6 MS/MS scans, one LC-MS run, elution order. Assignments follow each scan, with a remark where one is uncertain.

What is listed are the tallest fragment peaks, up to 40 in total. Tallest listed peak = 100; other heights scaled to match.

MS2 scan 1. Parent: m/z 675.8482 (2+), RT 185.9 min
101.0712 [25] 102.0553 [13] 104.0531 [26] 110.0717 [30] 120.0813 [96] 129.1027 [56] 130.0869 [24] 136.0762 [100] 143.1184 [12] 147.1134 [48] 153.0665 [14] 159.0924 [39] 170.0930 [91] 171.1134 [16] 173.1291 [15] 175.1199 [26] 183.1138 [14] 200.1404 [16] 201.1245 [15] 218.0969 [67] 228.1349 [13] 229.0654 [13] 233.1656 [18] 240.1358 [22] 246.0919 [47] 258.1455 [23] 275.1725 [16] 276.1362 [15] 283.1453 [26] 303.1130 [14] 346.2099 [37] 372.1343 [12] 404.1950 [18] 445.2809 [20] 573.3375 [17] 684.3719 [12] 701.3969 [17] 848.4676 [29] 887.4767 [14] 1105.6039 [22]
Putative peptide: NMGSLFQQVAQK - secure, 99%
Fragment annotation:
* 101.0712 = Q immonium
* 104.0531 = M immonium
* 120.0813 = F immonium
* 129.1027 = y1-H2O
* 130.0869 = y1-NH3
* 143.1184 = int VA-CO
* 147.1134 = y1
* 171.1134 = int VA
* 173.1291 = int SL-CO
* 183.1138 = int SL-H2O
* 200.1404 = int QV-CO
* 201.1245 = int SL
* 218.0969 = a2
* 228.1349 = int QV
* 229.0654 = b2-NH3
* 246.0919 = b2
* 258.1455 = y2-NH3
* 275.1725 = y2
* 276.1362 = int FQ
* 303.1130 = b3
* 346.2099 = y3
* 372.1343 = b4-H2O
* 404.1950 = int FQQ
* 445.2809 = y4
* 573.3375 = y5
* 684.3719 = y6-NH3
* 701.3969 = y6
* 848.4676 = y7
* 1105.6039 = y10

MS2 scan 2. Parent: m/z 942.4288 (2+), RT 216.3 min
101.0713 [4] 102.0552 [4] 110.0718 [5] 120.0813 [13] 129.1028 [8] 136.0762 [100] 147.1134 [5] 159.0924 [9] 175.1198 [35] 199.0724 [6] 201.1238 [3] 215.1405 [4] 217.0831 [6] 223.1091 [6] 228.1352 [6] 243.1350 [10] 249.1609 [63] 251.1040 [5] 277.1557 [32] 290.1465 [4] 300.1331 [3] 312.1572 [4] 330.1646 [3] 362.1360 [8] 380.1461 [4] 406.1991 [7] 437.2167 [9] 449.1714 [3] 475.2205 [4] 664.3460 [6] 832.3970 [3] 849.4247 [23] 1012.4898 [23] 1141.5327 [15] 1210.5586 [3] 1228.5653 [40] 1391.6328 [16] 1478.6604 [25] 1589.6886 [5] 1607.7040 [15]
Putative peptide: YLESYSEYGQNIFDR - secure, 99%
Fragment annotation:
* 101.0713 = Q immonium
* 102.0552 = E immonium
* 120.0813 = F immonium
* 136.0762 = Y immonium
* 175.1198 = y1
* 199.0724 = int ES-H2O
* 215.1405 = int LE-CO
* 217.0831 = int ES
* 223.1091 = int SY-CO
* 228.1352 = int NI
* 243.1350 = int LE
* 249.1609 = a2
* 251.1040 = int SY
* 277.1557 = b2
* 290.1465 = y2
* 300.1331 = int GQN
* 312.1572 = int LES-H2O
* 330.1646 = int LES
* 362.1360 = int ESY-H2O
* 380.1461 = int ESY
* 406.1991 = b3
* 437.2167 = y3
* 475.2205 = b4-H2O
* 664.3460 = y5
* 832.3970 = y7-NH3
* 849.4247 = y7
* 1012.4898 = y8
* 1141.5327 = y9
* 1210.5586 = y10-H2O
* 1228.5653 = y10
* 1391.6328 = y11
* 1478.6604 = y12
* 1589.6886 = y13-H2O
* 1607.7040 = y13

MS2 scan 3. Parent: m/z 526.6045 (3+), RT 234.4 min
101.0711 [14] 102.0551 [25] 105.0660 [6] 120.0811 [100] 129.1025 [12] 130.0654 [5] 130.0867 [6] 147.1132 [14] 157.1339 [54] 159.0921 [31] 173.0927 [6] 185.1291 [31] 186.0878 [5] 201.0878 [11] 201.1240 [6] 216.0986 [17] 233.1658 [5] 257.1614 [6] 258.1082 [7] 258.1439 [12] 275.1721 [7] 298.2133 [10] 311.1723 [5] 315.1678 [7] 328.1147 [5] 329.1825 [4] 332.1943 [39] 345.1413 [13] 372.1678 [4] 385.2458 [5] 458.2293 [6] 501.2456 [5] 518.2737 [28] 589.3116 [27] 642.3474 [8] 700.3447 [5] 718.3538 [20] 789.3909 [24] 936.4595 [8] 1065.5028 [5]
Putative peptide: ALLSQEFAEAWGQK - secure, 99%
Fragment annotation:
* 101.0711 = Q immonium
* 102.0551 = E immonium
* 120.0811 = F immonium
* 129.1025 = y1-H2O
* 130.0867 = y1-NH3
* 147.1132 = y1
* 157.1339 = a2
* 159.0921 = W immonium
* 173.0927 = int AE-CO
* 185.1291 = b2
* 186.0878 = int GQ
* 201.0878 = int AE
* 201.1240 = int LS
* 216.0986 = int SQ
* 257.1614 = y2-H2O
* 258.1082 = int QE
* 258.1439 = y2-NH3
* 275.1721 = y2
* 298.2133 = b3
* 311.1723 = int LSQ-H2O
* 315.1678 = y3-NH3
* 329.1825 = int LSQ
* 332.1943 = y3
* 345.1413 = int SQE
* 372.1678 = int WGQ
* 385.2458 = b4
* 458.2293 = int LSQE
* 501.2456 = y4-NH3
* 518.2737 = y4
* 589.3116 = y5
* 642.3474 = b6
* 700.3447 = y6-H2O
* 718.3538 = y6
* 789.3909 = y7
* 936.4595 = y8
* 1065.5028 = y9

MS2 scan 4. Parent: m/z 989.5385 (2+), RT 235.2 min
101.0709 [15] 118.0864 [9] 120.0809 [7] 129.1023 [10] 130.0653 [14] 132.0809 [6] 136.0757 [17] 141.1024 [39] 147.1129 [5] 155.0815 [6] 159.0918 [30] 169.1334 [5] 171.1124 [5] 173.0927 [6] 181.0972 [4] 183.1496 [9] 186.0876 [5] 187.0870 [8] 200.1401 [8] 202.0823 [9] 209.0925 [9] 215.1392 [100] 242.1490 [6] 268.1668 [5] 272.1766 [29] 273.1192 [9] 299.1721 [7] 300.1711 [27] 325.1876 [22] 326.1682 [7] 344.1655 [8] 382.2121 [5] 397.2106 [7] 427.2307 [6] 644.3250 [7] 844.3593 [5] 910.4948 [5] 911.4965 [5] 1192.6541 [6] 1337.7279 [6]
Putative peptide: LWTNGPIADKLQQGLQPV - uncertain, 60%; alternatively other - uncertain, 40%
Fragment annotation:
* 101.0709 = Q immonium
* 118.0864 = y1
* 155.0815 = int GP
* 159.0918 = W immonium
* 171.1124 = int GL
* 186.0876 = int QG
* 215.1392 = y2
* 242.1490 = int LQ
* 268.1668 = int GPI
* 272.1766 = a2
* 273.1192 = int TNG
* 299.1721 = int QGL
* 300.1711 = b2
* 325.1876 = y3-H2O
* 326.1682 = y3-NH3
* 397.2106 = int PIAD
* 427.2307 = int LQQG
* 1192.6541 = b11-NH3
* 1337.7279 = b12

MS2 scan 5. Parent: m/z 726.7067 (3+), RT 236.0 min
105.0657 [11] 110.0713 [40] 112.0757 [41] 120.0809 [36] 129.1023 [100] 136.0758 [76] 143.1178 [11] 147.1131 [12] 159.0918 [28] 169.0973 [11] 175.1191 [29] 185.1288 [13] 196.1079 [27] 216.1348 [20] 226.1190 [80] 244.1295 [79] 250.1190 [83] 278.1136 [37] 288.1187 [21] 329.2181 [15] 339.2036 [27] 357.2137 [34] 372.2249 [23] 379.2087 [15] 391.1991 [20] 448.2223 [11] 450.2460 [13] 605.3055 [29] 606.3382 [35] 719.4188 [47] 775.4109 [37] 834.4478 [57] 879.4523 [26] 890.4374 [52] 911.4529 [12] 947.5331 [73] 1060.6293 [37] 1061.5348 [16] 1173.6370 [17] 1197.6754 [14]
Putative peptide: [+27.9949]-SKIAEYM[+15.9949]NHLIDIGVAGFR - uncertain, 55%; alternatively SK[+27.9949]IAEYM[+15.9949]NHLIDIGVAGFR - outside chance, 25%; alternatively S[+27.9949]KIAEYM[+15.9949]NHLIDIGVAGFR - outside chance, 10%
The doubt is over which residue is modified.
Fragment annotation (top candidate):
* 110.0713 = H immonium
* 120.0809 = F immonium
* 136.0758 = Y immonium
* 175.1191 = y1
* 185.1288 = int IA
* 216.1348 = a2
* 226.1190 = b2-H2O
* 244.1295 = b2
* 329.2181 = a3
* 339.2036 = b3-H2O
* 357.2137 = b3
* 379.2087 = y3
* 450.2460 = y4
* 606.3382 = y6
* 719.4188 = y7
* 834.4478 = y8
* 879.4523 = y16-CH4SO^2
* 911.4529 = y16^2
* 947.5331 = y9
* 1197.6754 = y11

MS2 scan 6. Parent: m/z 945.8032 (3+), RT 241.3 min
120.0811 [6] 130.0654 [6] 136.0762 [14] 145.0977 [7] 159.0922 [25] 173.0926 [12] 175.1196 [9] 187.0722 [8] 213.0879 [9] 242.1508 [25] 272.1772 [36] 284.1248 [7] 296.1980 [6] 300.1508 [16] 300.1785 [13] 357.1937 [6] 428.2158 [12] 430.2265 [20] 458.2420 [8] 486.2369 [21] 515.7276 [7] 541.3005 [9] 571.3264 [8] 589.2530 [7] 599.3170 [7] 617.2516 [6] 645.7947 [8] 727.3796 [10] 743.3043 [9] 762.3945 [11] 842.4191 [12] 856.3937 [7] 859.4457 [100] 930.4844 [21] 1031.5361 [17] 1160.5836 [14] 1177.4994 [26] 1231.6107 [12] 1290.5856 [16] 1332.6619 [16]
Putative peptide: ATN[+0.9840]GSGQATSTAELLVTAETAPPNFTQR as its M+1 isotope - probable, 85%; alternatively other - outside chance, 15%
Fragment annotation:
* 120.0811 = F immonium
* 145.0977 = a2
* 173.0926 = b2
* 175.1196 = y1
* 430.2265 = y7^2
* 617.2516 = b7
* 762.3945 = y6
* 842.4191 = y7-NH3
* 859.4457 = y7
* 930.4844 = y8
* 1031.5361 = y9
* 1160.5836 = y10
* 1177.4994 = b13
* 1231.6107 = y11
* 1290.5856 = b14
* 1332.6619 = y12

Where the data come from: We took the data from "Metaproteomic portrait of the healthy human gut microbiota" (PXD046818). Experimental condition: organism: human gut metagenome; material: feces; clinical group: healthy. The protease used was trypsin. Fragment spectra were generated by HCD and measured on orbitrap.